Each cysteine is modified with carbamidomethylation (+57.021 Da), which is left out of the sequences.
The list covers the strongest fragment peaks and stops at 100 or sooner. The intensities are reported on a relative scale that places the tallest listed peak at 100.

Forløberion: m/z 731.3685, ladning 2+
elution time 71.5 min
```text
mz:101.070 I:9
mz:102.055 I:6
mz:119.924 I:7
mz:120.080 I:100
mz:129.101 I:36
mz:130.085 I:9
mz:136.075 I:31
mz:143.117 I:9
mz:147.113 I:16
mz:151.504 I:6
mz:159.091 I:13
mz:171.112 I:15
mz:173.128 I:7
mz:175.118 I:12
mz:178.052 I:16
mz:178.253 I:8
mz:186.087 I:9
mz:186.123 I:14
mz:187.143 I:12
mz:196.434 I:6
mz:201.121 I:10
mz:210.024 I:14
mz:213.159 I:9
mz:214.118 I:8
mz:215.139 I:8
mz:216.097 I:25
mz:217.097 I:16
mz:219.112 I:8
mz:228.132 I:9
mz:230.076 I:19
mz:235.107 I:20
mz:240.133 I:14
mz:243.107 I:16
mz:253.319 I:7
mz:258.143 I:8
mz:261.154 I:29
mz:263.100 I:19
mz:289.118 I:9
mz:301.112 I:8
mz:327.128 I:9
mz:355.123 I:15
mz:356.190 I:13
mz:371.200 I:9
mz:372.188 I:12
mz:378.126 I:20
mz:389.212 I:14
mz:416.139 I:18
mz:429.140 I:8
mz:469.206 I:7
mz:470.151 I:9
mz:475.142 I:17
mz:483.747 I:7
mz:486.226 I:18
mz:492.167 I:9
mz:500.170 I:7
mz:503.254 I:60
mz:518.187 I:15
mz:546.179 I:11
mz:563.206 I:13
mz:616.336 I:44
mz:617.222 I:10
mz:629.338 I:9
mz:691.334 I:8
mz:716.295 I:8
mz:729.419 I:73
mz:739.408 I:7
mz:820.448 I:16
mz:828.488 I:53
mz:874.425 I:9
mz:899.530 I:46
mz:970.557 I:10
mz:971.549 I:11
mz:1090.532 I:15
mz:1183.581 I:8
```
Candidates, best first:
1. FDDNAAVLLNQNK, 0.99
Error: -2.4 ppm
Intensity explained: 64%
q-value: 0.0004
Measured neutral mass: 1460.722 Da
Order taken from the database: F1-D2
Peak labels: 101.07 is imm Q | 120.08 is imm F | 129.10 is y1-H2O | 130.09 is y1-NH3 | 143.12 is int(AV-CO) | 147.11 is y1 | 171.11 is int(AV) | 186.09 is int(NA) | 213.16 is int(VL) | 228.13 is int(LN) | 230.08 is int(DN) | 235.11 is a2 | 243.11 is int(NQ) | 261.15 is y2 | 263.10 is b2 | 301.11 is int(DNA) | 356.19 is int(LNQ) | 371.20 is y3-H2O | 372.19 is y3-NH3 | 378.13 is b3 | 389.21 is y3 | 416.14 is int(DDNA) | 475.14 is b4-NH3 | 486.23 is y4-NH3 | 492.17 is b4 | 503.25 is y4 | 546.18 is b5-NH3 | 563.21 is b5 | 616.34 is y5 | 729.42 is y6 | 828.49 is y7 | 899.53 is y8 | 970.56 is y9

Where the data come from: Conditions of this sample: organism: bacterioplankton community (unclassified bacteria); material: seawater, 0.2-3 µm filter fraction (free-living bacteria); setting: coastal North Sea, 1 m depth, spring phytoplankton bloom; time: sampling day 7; time of day: 9 pm (late); fraction: gel slice 19. For digestion, trypsin was used. How were the spectra acquired? On Q Exactive, using HCD.